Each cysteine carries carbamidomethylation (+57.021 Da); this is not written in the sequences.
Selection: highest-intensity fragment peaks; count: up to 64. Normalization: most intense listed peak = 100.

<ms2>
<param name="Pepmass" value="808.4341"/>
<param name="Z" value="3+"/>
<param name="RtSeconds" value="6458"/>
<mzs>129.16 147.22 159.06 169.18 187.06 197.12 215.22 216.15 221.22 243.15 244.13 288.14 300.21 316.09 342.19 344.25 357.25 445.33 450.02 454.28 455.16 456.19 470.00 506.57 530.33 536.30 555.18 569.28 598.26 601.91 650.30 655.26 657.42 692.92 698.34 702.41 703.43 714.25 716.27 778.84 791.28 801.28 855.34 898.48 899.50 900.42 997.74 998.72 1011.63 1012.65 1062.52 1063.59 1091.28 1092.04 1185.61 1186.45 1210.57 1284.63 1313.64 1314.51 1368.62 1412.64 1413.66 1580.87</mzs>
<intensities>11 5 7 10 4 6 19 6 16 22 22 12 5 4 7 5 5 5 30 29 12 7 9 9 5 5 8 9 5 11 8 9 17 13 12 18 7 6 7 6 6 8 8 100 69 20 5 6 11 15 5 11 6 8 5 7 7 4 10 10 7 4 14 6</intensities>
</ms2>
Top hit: IEGETWKPEDQVLPVFTPLPK
Conf.: 99%
Modified residues: none | Theoretical neutral mass: 2422.2784 Da | Intensity explained: 58% | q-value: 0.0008 | From protein: AMP deaminase (ampd1, Q6P3G5) | Measured neutral mass: 2422.280 Da | Order not shown by the fragments: I1-E2, E4-T5, K7-D10, P14-V15, F16-T17
Marked peaks: 147.22: y1+; 244.13: y2+; 357.25: y3+; 454.28: y4+; 702.41: y6+; 898.48: y8+; 450.02: y8++; 1011.63: y9+; 506.57: y9++; 1062.52: y18++; 1091.28: y19++; 243.15: b2+; 300.21: b3+; 530.33: b5+; 716.27: b6+; 1185.61: b10+; 1313.64: b11+; 657.42: b11++; 1412.64: b12+; 129.16: y1-H2O+; 215.22: a2+ or b4++; 159.06: imm. W; 455.16: y4+ isotope; 703.43: y6+ isotope; 899.50: y8+ isotope

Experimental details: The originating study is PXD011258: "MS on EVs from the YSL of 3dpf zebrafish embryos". The sample under study is from Danio rerio. Sample details: material: extracellular vesicles. Digestion protease: trypsin. Note that the data were acquired on LTQ Orbitrap with HCD fragmentation. Fragment tolerance: 0.5 m/z.